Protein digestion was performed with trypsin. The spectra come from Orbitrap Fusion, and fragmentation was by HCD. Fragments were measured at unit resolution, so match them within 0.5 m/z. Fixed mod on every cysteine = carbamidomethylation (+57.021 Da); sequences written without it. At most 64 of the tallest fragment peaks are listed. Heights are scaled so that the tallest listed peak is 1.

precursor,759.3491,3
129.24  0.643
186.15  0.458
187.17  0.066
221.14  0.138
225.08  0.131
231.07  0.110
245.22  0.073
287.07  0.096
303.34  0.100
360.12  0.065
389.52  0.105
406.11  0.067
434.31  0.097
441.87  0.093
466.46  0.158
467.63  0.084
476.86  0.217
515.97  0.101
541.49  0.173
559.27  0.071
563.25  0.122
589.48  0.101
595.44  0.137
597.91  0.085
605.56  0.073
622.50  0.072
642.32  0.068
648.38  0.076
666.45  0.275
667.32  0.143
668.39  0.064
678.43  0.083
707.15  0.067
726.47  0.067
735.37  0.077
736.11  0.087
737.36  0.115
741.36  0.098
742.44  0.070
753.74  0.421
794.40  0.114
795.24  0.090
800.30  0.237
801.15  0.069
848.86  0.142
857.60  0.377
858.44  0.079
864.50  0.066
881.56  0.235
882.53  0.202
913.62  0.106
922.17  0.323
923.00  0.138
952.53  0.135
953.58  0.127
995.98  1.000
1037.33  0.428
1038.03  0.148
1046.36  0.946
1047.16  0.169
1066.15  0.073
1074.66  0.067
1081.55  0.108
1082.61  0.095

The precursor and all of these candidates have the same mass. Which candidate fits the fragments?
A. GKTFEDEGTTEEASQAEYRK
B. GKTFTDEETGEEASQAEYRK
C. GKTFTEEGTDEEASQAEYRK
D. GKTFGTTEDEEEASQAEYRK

GKTFEDEGTTEEASQAEYRK, listed as A. Ion matches (b and y): 26 for A, 19 for B, 20 for C and 19 for D.

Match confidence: almost certain, 99%
Ions assigned: 129.24 [y1-H2O+]; 186.15 [b2+]; 303.34 [y2+]; 434.31 [b4+]; 466.46 [y3+]; 476.86 [y8++]; 541.49 [y9++]; 563.25 [b5+]; 589.48 [b11-H2O++]; 595.44 [y4+]; 666.45 [y5+]; 667.32 [y5+ M+1]; 678.43 [b6+]; 707.15 [y12++]; 726.47 [y13-H2O++]; 735.37 [y13++]; 753.74 [p-H2O+++]; 794.40 [y6+]; 800.30 [y14++]; 857.60 [y15++]; 864.50 [b8+]; 881.56 [y7+]; 922.17 [y16++]; 952.53 [y8+]; 1046.36 [y18++]; 1081.55 [y9+]